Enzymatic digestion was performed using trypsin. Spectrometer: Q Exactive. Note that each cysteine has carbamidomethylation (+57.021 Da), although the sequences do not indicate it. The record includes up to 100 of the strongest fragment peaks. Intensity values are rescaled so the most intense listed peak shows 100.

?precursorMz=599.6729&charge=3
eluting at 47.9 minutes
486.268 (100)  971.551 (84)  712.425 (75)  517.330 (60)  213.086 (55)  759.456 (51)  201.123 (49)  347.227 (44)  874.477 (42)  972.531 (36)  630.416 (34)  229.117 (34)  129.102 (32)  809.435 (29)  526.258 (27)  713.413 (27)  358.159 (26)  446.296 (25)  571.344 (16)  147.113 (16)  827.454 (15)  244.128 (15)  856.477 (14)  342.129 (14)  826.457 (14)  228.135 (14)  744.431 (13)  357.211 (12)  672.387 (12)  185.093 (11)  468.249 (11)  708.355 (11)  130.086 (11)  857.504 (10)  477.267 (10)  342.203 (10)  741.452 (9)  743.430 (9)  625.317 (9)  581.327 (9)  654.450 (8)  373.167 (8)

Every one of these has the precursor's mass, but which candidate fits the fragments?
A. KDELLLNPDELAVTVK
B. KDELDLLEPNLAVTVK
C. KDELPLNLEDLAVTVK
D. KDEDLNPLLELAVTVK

Choose A, KDELLLNPDELAVTVK. Ion types: b and y; matched: 13 for A, 8 for B, 8 for C and 8 for D.

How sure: 0.99
Peak assignments: 129.10 (y1-H2O) | 130.09 (y1-NH3) | 147.11 (y1) | 185.09 (int. PD-CO) | 201.12 (int. VT) | 213.09 (int. PD) | 228.14 (int. LN) | 244.13 (b2) | 342.13 (int. PDE) | 347.23 (y3) | 358.16 (int. DEL) | 373.17 (b3) | 446.30 (y4) | 468.25 (b4-H2O) | 477.27 (y9-H2O++) | 486.27 (y9++) | 517.33 (y5) | 581.33 (b5-H2O) | 625.32 (int. PDELAV) | 630.42 (y6) | 712.43 (b6) | 741.45 (y7-H2O) | 759.46 (y7) | 809.44 (b7-NH3) | 826.46 (b7) | 856.48 (y8-H2O) | 874.48 (y8) | 971.55 (y9)